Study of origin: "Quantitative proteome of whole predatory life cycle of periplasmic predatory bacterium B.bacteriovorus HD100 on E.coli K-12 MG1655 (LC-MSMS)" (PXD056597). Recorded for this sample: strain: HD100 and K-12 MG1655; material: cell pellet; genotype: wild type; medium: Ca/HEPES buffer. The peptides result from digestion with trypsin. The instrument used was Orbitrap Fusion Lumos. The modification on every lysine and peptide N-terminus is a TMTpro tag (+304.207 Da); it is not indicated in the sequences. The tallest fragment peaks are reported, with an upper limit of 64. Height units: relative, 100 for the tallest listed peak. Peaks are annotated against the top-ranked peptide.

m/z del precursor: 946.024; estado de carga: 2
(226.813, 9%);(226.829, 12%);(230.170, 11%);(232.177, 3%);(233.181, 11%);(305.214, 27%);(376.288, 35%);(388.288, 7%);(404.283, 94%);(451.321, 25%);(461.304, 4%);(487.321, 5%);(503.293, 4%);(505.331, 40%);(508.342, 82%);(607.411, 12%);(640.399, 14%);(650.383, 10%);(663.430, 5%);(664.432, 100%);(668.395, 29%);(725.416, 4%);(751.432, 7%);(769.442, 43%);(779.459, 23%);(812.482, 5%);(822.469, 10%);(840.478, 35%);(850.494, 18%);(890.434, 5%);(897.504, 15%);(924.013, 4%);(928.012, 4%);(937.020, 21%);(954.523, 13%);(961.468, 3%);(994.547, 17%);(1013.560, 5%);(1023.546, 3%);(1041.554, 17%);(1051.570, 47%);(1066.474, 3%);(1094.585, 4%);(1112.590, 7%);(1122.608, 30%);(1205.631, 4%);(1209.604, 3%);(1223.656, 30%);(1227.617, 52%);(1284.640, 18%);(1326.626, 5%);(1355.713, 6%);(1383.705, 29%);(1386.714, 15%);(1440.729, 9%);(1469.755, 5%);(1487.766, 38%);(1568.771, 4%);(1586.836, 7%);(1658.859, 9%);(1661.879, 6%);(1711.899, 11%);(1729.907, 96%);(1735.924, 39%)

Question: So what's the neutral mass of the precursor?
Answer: The m/z less the proton mass (1.00728), all multiplied by 2, is 1890.033 Da.

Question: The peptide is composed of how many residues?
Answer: Peptide length = 14 residues.

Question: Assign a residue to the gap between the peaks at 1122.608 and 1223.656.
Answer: The two peaks differ by 101.048; this matches threonine (T), residue mass 101.048.

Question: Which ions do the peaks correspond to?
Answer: 451.32 y(1)+ +K | 508.34 y(2)+ +G | 607.41 y(3)+ +V | 664.43 y(4)+ +G | 779.46 y(5)+ +D | 850.49 y(6)+ +A | 994.55 y(8)+ +GS | 1051.57 y(9)+ +G | 1122.61 y(10)+ +A | 1223.66 y(11)+ +T | 1386.71 y(12)+ +Y | 1487.77 y(13)+ +T | 404.28 b(1)+ +V | 505.33 b(2)+ +T | 668.40 b(3)+ +Y | 769.44 b(4)+ +T | 840.48 b(5)+ +A | 897.50 b(6)+ +G | 954.52 b(7)+ +G | 1041.55 b(8)+ +S | 1112.59 b(9)+ +A | 1227.62 b(10)+ +D | 1284.64 b(11)+ +G | 1383.71 b(12)+ +V | 1440.73 b(13)+ +G | 1469.76 y(13)-H2O+ | 487.32 b(2)-H2O+ | 650.38 b(3)-H2O+ | 751.43 b(4)-H2O+ | 822.47 b(5)-H2O+ | 1023.55 b(8)-H2O+ | 1094.59 b(9)-H2O+ | 1209.60 b(10)-H2O+ | 376.29 a(1)+ | 640.40 a(3)+ | 812.48 a(5)+ | 1013.56 a(8)+ | 1355.71 a(12)+ | 937.02 precursor-H2O++ | 305.21 intact tag

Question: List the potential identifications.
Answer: VTYTAGGSADGVGK (secure, 99%)

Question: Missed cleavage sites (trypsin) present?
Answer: The peptide contains none.

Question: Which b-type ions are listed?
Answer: b1, b2, b3, b4, b5, b6, b7, b8, b9, b10, b11, b12 and b13.

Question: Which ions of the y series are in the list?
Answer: y1, y2, y3, y4, y5, y6, y8, y9, y10, y11, y12 and y13.